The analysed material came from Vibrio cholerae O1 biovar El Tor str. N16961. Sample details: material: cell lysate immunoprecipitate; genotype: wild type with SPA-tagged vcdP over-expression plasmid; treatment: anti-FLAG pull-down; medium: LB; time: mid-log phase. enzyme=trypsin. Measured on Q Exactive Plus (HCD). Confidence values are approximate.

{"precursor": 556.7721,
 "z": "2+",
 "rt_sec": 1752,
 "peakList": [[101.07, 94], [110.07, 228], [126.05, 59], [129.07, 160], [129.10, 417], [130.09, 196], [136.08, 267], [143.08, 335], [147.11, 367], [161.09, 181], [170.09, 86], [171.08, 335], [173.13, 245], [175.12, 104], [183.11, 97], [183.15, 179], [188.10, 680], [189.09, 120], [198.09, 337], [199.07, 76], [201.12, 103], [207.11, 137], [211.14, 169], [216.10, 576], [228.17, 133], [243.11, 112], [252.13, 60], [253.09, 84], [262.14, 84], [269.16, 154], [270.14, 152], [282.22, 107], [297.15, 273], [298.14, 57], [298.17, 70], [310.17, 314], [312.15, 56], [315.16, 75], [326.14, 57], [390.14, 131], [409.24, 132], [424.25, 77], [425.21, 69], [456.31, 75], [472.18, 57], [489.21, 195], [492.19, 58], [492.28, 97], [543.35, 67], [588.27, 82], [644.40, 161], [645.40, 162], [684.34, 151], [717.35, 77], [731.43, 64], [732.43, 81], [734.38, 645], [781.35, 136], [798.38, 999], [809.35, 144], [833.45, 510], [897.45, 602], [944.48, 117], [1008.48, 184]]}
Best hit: NTVNQM(ox)VYK (firm, 99%)
Modified residues: oxidation on M6 | Molecular formula: C47H77N13O16S | Intensity explained: 64% | Bonds covered: 6 of 8 | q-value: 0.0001 | Protein: RNA-binding protein Hfq (hfq, Q9KV11) | Position in protein: 48-56 | Measured neutral mass: 1111.530 Da
Fragment assignments: immonium Q = 101.07, y(1)-18 = 129.10, y(1)-17 = 130.09, immonium Y = 136.08, y(1) = 147.11, internal TV-28 = 173.13, internal TV-18 = 183.11, a(2) = 188.10, b(2)-18 = 198.09, b(2)-17 = 199.07, internal TV = 201.12, b(2) = 216.10, internal NQ = 243.11, b(3)-18 = 297.15, b(3)-17 = 298.14, y(2) = 310.17, b(3) = 315.16, internal NQM(ox) = 390.14, y(3) = 409.24, internal VNQM(ox) = 489.21, y(4)-64 = 492.28, y(5) = 684.34, y(6)-64 = 734.38, y(6)-17 = 781.35, y(6) = 798.38, y(7)-64 = 833.45, y(7) = 897.45